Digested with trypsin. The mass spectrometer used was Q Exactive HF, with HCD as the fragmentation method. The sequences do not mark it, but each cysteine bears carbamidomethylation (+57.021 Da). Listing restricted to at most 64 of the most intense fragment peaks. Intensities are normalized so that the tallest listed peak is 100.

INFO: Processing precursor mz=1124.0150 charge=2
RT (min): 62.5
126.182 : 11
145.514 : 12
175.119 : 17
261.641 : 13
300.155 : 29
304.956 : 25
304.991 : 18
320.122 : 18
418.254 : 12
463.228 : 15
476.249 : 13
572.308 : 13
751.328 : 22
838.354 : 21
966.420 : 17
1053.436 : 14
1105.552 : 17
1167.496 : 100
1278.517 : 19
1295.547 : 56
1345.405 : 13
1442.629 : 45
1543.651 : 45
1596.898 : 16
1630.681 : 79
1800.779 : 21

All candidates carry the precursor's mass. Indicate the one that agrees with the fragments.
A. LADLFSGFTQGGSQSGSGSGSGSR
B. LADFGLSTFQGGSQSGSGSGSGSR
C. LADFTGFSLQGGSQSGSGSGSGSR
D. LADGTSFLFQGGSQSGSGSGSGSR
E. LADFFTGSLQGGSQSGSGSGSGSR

The peptide is LADFGLSTFQGGSQSGSGSGSGSR (B). For the b and y ions, the match counts are 10 for A, 13 for B, 10 for C, 10 for D and 10 for E.

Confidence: 0.99
Matched peaks: 175.119 = y1, 300.155 = b3, 320.122 = DFG internal, 463.228 = y5, 751.328 = y9, 838.354 = y10, 966.420 = y11, 1053.436 = y12, 1167.496 = y14, 1278.517 = y15-NH3, 1295.547 = y15, 1442.629 = y16, 1543.651 = y17, 1630.681 = y18, 1800.779 = y20